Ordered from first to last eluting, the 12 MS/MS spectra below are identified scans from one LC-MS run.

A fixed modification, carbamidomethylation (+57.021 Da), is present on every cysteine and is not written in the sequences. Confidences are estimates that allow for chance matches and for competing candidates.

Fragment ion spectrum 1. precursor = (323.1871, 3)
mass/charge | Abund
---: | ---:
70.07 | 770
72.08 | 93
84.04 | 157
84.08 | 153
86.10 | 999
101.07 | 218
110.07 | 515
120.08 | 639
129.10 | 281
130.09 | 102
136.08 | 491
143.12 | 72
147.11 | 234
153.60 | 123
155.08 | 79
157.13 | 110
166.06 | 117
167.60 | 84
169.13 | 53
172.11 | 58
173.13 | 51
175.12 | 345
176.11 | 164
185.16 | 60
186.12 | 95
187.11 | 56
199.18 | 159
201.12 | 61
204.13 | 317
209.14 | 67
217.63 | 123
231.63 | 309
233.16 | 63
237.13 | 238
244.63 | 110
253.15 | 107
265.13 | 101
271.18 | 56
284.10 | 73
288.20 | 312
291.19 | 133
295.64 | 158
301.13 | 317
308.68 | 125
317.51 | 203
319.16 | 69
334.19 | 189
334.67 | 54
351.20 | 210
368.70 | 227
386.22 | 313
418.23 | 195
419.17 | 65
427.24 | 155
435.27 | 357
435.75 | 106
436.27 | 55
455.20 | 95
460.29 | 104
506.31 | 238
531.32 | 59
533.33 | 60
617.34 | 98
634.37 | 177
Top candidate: PVHQAFLR
Certainty: strong, 90%
Close rivals: n/a
Fragment ions: imm(L/I) at 86.10, imm(P) at 70.07, imm(F) at 120.08, imm(H) at 110.07, y3 at 435.27, y1 at 175.12, y6 2+ at 386.22, y2 at 288.20, b4 2+ at 231.63, y4 at 506.31, internal-VH at 237.13, imm(Q) at 101.07, parent-NH3 3+ at 317.51, b3 at 334.19, y5 at 634.37, imm(Q-NH3) at 84.04, y7-NH3 2+ at 427.24, y7 2+ at 435.75, y5-NH3 at 617.34, imm(V) at 72.08, b3 2+ at 167.60, internal-VH-CO at 209.14, y2-NH3 at 271.18, a2 at 169.13

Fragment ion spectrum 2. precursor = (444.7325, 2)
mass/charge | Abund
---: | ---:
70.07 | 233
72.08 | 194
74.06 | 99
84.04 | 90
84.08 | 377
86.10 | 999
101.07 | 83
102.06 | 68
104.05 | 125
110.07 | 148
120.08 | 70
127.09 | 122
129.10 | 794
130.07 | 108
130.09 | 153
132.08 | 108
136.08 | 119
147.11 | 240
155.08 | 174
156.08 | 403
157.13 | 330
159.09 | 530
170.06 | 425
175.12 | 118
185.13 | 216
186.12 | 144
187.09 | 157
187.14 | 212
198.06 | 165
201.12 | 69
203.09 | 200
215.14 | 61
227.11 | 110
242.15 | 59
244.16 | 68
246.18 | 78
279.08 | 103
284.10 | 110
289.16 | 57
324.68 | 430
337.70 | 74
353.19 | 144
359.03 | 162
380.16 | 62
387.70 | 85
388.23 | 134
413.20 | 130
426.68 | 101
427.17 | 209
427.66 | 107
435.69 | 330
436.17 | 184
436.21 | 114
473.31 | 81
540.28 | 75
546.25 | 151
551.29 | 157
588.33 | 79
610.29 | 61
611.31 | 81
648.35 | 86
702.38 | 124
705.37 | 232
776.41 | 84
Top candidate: WNDVQVK
Certainty: strong, 90%
Close rivals: n/a
Fragment ions: y1-H2O at 129.10, imm(W) at 159.09, imm(K-NH3) at 84.08, y1 at 147.11, imm(V) at 72.08, y1-NH3 at 130.09, y6 at 702.38, parent-NH3 2+ at 436.21, b2-NH3 at 284.10, imm(Q-NH3) at 84.04, imm(Q) at 101.07, y4 at 473.31, y5 at 588.33, y2 at 246.18
Likely also present: LAGPYVNR (2+), giving y1 at 175.12, b2 at 185.13, b3 at 242.15, y2 at 289.16, y3 at 388.23, y4 at 551.29, y5 at 648.35, y6 at 705.37

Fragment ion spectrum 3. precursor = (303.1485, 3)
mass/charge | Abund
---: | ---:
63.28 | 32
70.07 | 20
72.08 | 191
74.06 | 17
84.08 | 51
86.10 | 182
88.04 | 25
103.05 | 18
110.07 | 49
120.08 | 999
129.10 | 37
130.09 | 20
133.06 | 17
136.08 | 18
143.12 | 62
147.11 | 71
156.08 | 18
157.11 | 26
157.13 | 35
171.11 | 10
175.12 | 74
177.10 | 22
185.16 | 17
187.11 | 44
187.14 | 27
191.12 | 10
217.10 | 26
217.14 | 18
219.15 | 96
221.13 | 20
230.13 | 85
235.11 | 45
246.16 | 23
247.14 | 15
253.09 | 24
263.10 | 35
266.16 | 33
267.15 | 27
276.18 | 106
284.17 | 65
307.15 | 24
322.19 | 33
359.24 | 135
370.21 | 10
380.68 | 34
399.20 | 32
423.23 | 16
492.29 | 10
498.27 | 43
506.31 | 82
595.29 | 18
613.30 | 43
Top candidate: FFDVDHK
Certainty: very strong, 99%
Close rivals: n/a
Fragment ions: imm(F) at 120.08, imm(V) at 72.08, y1 at 147.11, y2 at 284.17, imm(K-NH3) at 84.08, imm(H) at 110.07, internal-FD-CO at 235.11, y5 at 613.30, y4 at 498.27, y1-H2O at 129.10, internal-FD at 263.10, y6 2+ at 380.68, y2-H2O at 266.16, y3 at 399.20, a2 at 267.15, imm(D) at 88.04, y5 2+ at 307.15, internal-DH at 253.09, y1-NH3 at 130.09, y5-H2O at 595.29, y1 2+ at 74.06

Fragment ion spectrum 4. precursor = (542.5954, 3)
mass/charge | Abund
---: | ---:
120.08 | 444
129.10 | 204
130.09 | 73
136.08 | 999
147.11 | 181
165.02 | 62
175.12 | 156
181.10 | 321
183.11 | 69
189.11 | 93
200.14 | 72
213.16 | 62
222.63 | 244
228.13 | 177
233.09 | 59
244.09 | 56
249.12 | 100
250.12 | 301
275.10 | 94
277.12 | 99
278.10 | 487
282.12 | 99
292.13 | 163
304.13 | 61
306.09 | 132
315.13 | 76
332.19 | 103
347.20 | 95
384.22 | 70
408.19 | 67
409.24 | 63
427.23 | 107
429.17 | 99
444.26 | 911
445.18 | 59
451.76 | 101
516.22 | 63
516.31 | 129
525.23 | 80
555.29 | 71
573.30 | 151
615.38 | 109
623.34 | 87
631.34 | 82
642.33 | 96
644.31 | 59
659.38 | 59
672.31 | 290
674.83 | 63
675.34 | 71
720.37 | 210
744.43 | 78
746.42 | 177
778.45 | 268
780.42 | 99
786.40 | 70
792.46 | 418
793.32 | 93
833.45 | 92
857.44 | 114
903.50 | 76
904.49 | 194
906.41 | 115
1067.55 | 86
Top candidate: NYGSHYAIFEPATR
Certainty: very strong, 99%
Close rivals: n/a
Fragment ions: imm(Y) at 136.08, y4 at 444.26, imm(F) at 120.08, a2 at 250.12, y4 2+ at 222.63, y6 at 720.37, y8 at 904.49, y1 at 175.12, y5 at 573.30, b8 at 906.41, y4-NH3 at 427.23, internal-FE-CO at 249.12, internal-GSH at 282.12, internal-FE at 277.12, y3 at 347.20, y7 at 833.45, y9 at 1067.55, y12 2+ isotope at 675.34, y5-H2O at 555.29, y12 2+ at 674.83, internal-YGSH at 445.18

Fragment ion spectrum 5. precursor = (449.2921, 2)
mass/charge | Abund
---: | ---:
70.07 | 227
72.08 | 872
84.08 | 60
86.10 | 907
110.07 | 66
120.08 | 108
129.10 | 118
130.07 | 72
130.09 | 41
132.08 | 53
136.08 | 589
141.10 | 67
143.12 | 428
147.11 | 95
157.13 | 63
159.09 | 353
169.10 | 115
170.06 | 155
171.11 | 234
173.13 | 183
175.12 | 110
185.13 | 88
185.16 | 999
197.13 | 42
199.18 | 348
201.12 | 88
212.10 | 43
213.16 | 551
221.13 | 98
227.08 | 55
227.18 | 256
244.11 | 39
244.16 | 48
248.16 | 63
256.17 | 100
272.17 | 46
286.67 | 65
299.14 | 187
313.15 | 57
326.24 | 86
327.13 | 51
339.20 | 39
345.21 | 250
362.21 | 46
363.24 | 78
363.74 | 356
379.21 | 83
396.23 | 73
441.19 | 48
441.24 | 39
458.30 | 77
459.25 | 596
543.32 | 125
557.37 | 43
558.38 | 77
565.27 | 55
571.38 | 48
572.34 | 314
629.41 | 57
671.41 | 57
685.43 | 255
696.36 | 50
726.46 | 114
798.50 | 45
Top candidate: VLILPNTK
Certainty: very strong, 99%
Close rivals: n/a
Fragment ions: a2 at 185.16, imm(L/I) at 86.10, imm(V) at 72.08, y4 at 459.25, b2 at 213.16, internal-LI-CO at 199.18, y5 at 572.34, internal-LI at 227.18, y6 at 685.43, imm(P) at 70.07, y1-H2O at 129.10, y4-H2O 2+ at 221.13, y1 at 147.11, b3 at 326.24, y5 2+ at 286.67, y2 at 248.16, imm(K-NH3) at 84.08, internal-PNT at 313.15, y3 at 362.21, y7 at 798.50, internal-PN at 212.10, y1-NH3 at 130.09, y4-H2O at 441.24

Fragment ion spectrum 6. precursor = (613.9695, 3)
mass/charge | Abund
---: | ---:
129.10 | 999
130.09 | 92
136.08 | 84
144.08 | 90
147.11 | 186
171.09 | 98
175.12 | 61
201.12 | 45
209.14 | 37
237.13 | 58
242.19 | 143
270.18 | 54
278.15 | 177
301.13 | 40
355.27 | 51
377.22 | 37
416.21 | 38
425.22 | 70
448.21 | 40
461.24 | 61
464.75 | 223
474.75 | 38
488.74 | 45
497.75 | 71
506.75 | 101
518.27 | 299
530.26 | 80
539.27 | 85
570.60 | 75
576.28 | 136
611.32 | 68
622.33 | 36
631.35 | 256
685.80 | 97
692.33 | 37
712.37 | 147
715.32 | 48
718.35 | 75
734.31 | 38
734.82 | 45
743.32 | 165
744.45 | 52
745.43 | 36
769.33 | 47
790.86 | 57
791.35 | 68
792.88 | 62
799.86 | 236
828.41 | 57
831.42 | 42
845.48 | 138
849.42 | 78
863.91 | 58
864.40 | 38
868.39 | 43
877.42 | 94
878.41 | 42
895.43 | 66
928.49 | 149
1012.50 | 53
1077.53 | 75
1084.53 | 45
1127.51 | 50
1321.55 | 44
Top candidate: IKIDNEDYHTSFVMK
Certainty: very strong, 99%
Close rivals: n/a
Fragment ions: y1-H2O at 129.10, y13 2+ at 799.86, y1 at 147.11, y2 at 278.15, y12 2+ at 743.32, y6 at 712.37, b2 at 242.19, y14 3+ at 576.28, y8 2+ at 506.75, y11 2+ at 685.80, y1-NH3 at 130.09, imm(Y) at 136.08, y7 at 849.42, y8-H2O 2+ at 497.75, y7 2+ at 425.22, y13-NH3 2+ at 791.35, y5 at 611.32, y14 2+ at 863.91, b7 at 828.41, y13-H2O 2+ at 790.86, y8 at 1012.50, b3 at 355.27, y9 at 1127.51, y7-H2O at 831.42, y7-H2O 2+ at 416.21, y3 at 377.22

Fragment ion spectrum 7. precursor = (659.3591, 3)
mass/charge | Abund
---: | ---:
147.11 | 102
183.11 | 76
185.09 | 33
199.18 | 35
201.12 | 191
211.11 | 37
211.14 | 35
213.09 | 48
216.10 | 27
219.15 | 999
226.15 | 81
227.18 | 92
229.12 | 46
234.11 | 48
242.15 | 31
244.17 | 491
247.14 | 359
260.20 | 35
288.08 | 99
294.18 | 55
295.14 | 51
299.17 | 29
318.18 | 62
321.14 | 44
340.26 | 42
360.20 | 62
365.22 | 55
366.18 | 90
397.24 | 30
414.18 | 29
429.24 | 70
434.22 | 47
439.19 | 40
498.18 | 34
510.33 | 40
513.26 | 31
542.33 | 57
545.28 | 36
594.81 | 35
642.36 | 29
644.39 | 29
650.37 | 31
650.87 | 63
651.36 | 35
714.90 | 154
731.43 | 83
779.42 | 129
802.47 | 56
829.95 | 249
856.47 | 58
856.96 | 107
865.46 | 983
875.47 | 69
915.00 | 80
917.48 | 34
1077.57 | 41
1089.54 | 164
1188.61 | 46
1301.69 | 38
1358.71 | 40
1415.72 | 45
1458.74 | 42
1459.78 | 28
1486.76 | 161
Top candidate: FVATENGYRPTVVIGQPK
Certainty: very strong, 99%
Close rivals: n/a
Fragment ions: a2 at 219.15, y16 2+ at 865.46, y2 at 244.17, b2 at 247.14, y15 2+ at 829.95, internal-TV at 201.12, y13 2+ at 714.90, y14 2+ at 779.42, y16-H2O 2+ isotope at 856.96, y1 at 147.11, y2-H2O at 226.15, y17 2+ at 915.00, internal-TV-H2O at 183.11, y4 at 429.24, b3 at 318.18, y16-H2O 2+ at 856.47, y5 at 542.33, internal-PTVVI at 510.33, internal-PTVV at 397.24, internal-IGQ at 299.17

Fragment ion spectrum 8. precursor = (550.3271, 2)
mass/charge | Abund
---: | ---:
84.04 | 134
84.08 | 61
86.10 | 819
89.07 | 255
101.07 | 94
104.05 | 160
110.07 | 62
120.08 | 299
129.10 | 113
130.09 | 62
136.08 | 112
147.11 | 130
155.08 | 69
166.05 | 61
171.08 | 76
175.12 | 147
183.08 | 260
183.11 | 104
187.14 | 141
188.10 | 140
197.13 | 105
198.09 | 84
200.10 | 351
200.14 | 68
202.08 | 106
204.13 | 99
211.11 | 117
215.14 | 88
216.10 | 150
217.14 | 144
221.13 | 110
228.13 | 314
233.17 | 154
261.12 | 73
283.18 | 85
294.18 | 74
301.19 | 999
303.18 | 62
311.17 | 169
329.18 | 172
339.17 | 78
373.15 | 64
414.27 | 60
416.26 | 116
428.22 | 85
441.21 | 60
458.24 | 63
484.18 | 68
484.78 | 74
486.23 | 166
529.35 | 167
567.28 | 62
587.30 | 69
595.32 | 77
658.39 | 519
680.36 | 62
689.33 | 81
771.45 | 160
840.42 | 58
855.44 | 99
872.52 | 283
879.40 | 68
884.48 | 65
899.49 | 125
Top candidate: LNTIEILQR
Certainty: very strong, 99%
Close rivals: n/a
Fragment ions: a3 at 301.19, imm(L/I) at 86.10, y5 at 658.39, b2 at 228.13, y7 at 872.52, b3 at 329.18, b3-H2O at 311.17, y4 at 529.35, internal-NT at 216.10, y1 at 175.12, internal-TI-CO at 187.14, internal-NT-CO at 188.10, imm(E-H2O) at 84.04, b2-NH3 at 211.11, y3 at 416.26, internal-TI-H2O at 197.13, imm(Q) at 101.07, internal-TI at 215.14, internal-NT-H2O at 198.09, y8-H2O 2+ at 484.78, a2 at 200.14, y2 at 303.18

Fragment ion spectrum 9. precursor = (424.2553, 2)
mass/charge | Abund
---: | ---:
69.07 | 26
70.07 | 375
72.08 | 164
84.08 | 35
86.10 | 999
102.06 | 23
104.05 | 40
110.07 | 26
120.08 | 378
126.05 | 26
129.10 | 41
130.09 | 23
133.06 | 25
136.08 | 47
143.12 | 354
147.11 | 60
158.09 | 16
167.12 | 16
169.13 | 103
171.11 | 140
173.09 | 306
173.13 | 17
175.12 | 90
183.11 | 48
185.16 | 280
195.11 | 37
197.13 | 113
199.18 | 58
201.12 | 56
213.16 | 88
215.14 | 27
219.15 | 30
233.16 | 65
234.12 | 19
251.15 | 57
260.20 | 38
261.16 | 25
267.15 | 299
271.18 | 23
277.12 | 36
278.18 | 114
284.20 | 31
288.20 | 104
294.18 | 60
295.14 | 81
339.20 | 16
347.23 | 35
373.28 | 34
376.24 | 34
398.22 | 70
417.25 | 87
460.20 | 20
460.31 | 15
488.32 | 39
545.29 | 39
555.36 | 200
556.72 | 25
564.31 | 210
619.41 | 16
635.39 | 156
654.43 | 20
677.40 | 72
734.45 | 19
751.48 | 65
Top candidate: GLIFEIR
Certainty: very strong, 98%
Close rivals: n/a
Fragment ions: imm(L/I) at 86.10, imm(F) at 120.08, a2 at 143.12, y4 at 564.31, b2 at 171.11, y2 at 288.20, y1 at 175.12, y3 at 417.25, y5 at 677.40, internal-IF-CO at 233.16, internal-FE at 277.12, b3 at 284.20, internal-IF at 261.16, imm(E) at 102.06, y2-NH3 at 271.18, y5 2+ at 339.20, y1-NH3 at 158.09

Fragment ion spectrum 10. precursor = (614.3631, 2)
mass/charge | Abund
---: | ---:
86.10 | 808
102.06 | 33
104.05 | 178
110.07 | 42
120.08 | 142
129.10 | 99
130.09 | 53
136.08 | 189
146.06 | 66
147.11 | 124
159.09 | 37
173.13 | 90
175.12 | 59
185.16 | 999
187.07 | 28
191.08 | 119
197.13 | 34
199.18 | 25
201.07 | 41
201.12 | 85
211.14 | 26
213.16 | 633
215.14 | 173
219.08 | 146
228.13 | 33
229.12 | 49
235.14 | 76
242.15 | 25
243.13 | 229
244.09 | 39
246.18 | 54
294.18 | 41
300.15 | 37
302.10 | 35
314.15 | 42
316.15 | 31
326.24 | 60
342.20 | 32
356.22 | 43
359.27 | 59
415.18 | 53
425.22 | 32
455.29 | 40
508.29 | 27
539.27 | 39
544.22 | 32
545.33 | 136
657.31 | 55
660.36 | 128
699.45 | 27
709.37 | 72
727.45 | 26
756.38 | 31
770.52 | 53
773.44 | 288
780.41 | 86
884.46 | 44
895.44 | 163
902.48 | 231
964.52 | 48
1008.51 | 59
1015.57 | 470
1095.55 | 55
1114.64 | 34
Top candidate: LVLELDGELVK
Certainty: very strong, 99%
Close rivals: n/a
Fragment ions: a2 at 185.16, imm(L/I) at 86.10, b2 at 213.16, y9 at 1015.57, y7 at 773.44, y8 at 902.48, internal-LE at 243.13, internal-LE-CO at 215.14, y5 at 545.33, y6 at 660.36, y1 at 147.11, y1-H2O at 129.10, internal-LD-CO at 201.12, b3 at 326.24, y3 at 359.27, y2 at 246.18, y1-NH3 at 130.09, internal-ELDG at 415.18, internal-LD at 229.12, b4 at 455.29, internal-GEL at 300.15, internal-DGE at 302.10, y10 at 1114.64, imm(E) at 102.06, internal-VLE at 342.20, internal-GE at 187.07, y9 2+ at 508.29

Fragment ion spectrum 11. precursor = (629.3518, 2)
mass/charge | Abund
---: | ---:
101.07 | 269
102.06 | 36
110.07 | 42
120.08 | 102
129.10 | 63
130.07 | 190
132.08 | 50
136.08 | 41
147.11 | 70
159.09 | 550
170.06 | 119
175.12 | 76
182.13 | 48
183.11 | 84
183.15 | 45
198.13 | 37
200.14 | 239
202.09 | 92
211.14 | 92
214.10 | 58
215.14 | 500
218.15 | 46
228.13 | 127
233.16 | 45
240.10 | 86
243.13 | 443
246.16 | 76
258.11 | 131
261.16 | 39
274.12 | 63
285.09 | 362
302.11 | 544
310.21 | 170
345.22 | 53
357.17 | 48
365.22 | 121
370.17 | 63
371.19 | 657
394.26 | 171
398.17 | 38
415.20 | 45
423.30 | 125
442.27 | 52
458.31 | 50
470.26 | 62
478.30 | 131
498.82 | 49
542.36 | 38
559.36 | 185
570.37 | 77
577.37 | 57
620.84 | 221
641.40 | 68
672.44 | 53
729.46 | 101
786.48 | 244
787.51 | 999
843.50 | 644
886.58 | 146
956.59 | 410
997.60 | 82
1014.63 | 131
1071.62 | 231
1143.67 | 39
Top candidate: WDLGGGITLVAR
Certainty: very strong, 99%
Close rivals: n/a
Fragment ions: y9 at 843.50, imm(W) at 159.09, b2 at 302.11, y10 at 956.59, y8 at 786.48, y11 at 1071.62, parent-NH3 2+ at 620.84, y5 at 559.36, internal-LGG at 228.13, y7 at 729.46, y1 at 175.12, y2 at 246.16, a2 at 274.12, y3 at 345.22, y6 at 672.44, y4 at 458.31, b3 at 415.20
Likely also present: IEQVPLVLFAK (2+), giving y1 at 147.11, y2 at 218.15, b2 at 243.13, y3 at 365.22, b3 at 371.19, b4 at 470.26, y4 at 478.30, y5 at 577.37, y7 at 787.51, y8 at 886.58, y9 at 1014.63, y10 at 1143.67

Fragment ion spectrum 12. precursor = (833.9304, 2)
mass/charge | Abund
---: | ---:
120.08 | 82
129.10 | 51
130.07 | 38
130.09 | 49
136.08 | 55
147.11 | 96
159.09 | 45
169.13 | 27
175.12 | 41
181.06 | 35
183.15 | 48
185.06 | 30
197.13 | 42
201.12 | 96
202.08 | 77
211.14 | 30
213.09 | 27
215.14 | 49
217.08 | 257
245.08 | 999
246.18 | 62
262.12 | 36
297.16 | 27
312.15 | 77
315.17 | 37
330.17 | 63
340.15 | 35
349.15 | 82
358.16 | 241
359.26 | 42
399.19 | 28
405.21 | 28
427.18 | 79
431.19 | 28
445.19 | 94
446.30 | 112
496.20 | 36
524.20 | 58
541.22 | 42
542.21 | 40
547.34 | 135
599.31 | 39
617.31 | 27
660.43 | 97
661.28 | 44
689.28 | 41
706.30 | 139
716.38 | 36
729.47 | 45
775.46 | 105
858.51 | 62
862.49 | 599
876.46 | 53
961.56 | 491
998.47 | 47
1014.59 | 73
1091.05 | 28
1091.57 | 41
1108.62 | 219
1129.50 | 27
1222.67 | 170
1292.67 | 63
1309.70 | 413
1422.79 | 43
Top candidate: DEISNFVSDLTSLVK
Certainty: very strong, 99%
Close rivals: n/a
Fragment ions: b2 at 245.08, y8 at 862.49, y9 at 961.56, y12 at 1309.70, a2 at 217.08, b3 at 358.16, y10 at 1108.62, y11 at 1222.67, b6 at 706.30, y5 at 547.34, y4 at 446.30, y7 at 775.46, y6 at 660.43, internal-IS at 201.12, y1 at 147.11, b4 at 445.19, imm(F) at 120.08, internal-SNF at 349.15, b4-H2O at 427.18, internal-SN at 202.08, a3 at 330.17, y12-NH3 at 1292.67, y2 at 246.18, y1-H2O at 129.10, internal-LT at 215.14, y1-NH3 at 130.09, y13 at 1422.79, y3 at 359.26, b5-H2O at 541.22, internal-LT-H2O at 197.13, b6-NH3 at 689.28, b5-NH3 at 542.21, internal-ISN at 315.17, internal-NF at 262.12, b3-H2O at 340.15, internal-ISN-H2O at 297.16

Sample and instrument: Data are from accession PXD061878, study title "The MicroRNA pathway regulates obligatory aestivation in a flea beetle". In terms of species, the sample is from Psylliodes chrysocephalus. Conditions of this sample: material: whole body, adult females (pool of 4). The peptides result from digestion with trypsin. Fragment spectra were generated by HCD and measured on Q Exactive.